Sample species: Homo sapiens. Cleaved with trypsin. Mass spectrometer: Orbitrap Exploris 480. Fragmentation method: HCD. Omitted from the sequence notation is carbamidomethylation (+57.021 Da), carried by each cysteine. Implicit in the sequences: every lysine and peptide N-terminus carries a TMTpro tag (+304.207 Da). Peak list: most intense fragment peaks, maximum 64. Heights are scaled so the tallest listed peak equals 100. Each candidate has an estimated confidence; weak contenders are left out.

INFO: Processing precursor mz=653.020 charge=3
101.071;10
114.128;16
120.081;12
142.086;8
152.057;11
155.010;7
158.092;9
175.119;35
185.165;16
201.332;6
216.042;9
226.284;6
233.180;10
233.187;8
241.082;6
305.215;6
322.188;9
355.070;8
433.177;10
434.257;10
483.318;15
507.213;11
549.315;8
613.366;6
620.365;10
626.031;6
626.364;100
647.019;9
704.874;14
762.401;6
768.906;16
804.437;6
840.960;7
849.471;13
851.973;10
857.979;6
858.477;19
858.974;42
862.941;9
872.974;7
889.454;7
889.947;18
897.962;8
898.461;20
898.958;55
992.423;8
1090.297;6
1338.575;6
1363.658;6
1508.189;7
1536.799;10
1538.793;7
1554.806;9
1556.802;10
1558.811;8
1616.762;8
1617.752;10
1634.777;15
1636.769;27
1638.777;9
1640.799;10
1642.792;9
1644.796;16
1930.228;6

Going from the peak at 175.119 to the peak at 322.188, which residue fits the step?
The gap is 147.069, which matches phenylalanine (F), residue mass 147.068.

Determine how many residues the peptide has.
The peptide has 10 residues.

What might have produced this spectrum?
EVKEY[+79.9663]AQVFR
Confidence: 0.99

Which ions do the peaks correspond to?
175.119 -> y1, 322.188 -> y2, 549.315 -> y4, 992.423 -> y7, 762.401 -> y9++, 434.257 -> b1, 483.318 -> b3++, 704.874 -> b6++, 1536.799 -> b7, 768.906 -> b7++, 158.092 -> y1-NH3, 620.365 -> precursor-H3PO4+++, 647.019 -> precursor-H2O+++, 101.071 -> imm. Q, 120.081 -> imm. F, 216.042 -> imm. Y(ph), 305.215 -> cleaved tag

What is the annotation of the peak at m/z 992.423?
m/z 992.423 = y7; the last 7 residues (EYAQVFR), charge 1+.

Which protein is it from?
Catenin alpha-1 (CTNNA1, P35221), residues 415 to 424 (shared; other genes: 1).

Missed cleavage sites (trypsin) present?
1, namely after K3.

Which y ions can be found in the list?
y1, y2, y4, y7 and y9.